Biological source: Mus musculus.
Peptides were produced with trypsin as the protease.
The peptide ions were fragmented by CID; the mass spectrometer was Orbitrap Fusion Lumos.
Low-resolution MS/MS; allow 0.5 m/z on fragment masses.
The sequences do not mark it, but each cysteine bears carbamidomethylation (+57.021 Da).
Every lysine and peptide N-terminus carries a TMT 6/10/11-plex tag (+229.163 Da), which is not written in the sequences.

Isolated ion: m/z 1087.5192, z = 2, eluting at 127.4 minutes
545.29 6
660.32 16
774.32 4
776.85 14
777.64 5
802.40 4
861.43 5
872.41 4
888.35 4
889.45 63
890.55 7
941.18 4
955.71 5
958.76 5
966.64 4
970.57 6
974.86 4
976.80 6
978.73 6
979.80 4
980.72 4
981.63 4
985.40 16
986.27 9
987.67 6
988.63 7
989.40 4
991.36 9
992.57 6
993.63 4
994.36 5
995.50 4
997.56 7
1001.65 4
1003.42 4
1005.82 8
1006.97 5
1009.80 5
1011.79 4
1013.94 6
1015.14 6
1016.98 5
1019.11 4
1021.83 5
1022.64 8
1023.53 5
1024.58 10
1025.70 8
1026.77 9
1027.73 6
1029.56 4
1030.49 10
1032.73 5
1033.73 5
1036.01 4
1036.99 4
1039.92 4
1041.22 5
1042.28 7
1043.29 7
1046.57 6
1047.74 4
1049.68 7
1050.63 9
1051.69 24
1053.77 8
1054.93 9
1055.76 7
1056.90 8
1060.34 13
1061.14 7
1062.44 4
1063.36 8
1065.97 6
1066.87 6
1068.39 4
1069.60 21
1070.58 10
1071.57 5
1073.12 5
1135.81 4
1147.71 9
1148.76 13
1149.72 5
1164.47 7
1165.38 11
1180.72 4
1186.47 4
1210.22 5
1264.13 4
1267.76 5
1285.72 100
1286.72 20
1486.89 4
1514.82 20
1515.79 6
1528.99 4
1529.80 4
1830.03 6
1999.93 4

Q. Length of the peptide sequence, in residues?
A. 19 residues long.

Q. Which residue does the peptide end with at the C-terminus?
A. R = arginine.

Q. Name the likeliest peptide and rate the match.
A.
1. DAEDNDPSLSVAAVAEADR, near certain

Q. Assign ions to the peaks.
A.
ion	m/z
b3	545.29
b4 or y6	660.32
b5	774.32
y8	802.40
a6	861.43
b6-NH3	872.41
b6	889.45
b6+i	890.55
y10-H2O	970.57
y10	988.63
y13-H2O	1267.76
y13	1285.72
y13+i	1286.72
y15	1514.82
y15+i	1515.79
y18	1830.03
b18	1999.93

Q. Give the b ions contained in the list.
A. b3, b5, b6 and b18.